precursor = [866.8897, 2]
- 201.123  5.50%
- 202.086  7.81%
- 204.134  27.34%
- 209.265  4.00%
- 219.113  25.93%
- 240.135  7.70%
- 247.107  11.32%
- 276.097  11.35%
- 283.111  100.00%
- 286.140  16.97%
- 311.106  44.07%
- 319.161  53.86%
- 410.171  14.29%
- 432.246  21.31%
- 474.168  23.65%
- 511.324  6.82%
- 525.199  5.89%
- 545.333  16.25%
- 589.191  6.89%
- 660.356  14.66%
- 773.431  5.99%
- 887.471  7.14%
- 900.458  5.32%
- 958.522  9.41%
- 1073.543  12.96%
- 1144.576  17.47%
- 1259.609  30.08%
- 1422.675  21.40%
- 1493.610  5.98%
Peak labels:
mz,ion
204.134,y(2)+ +GK
319.161,y(3)+ +N(+0.98)
432.246,y(4)+ +L
545.333,y(5)+ +L
660.356,y(6)+ +D
773.431,y(7)+ +L
887.471,y(8)+ +N
958.522,y(9)+ +A
1073.543,y(10)+ +D
1144.576,y(11)+ +A
1259.609,y(12)+ +D
1422.675,y(13)+ +Y
311.106,b(2)+ +M(+15.99)Y
474.168,b(3)+ +Y
589.191,b(4)+ +D
247.107,b(2)-CH4SO+
410.171,b(3)-CH4SO+
525.199,b(4)-CH4SO+
283.111,a(2)+
286.140,internal-LN(+0.98)G
Assignment: M(+15.99)YYDADANLDLLN(+0.98)GK
Estimated confidence: 0.99
Matched intensity: 85%; Bonds covered: 12 of 14; Order not shown by the fragments: M1-Y2, G14-K15

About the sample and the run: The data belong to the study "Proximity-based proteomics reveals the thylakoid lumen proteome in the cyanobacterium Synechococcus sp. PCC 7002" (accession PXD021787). Species in the dataset: Synechococcus sp. and Picosynechococcus sp. PCC 7002. Conditions of this sample: strain: PCC 7002; material: cells; medium: A+ medium, 37 °C, continuous light; treatment: biotin-phenol 2.5 mM 30 min then H2O2 10 mM 1 min (APEX2 labelling); extract: streptavidin enrichment of biotinylated proteins, on-bead trypsin digest. The proteins underwent trypsin digestion. The measurements were made on Q Exactive HF-X. The software merged each recognised isotope cluster into one peak at charge 1.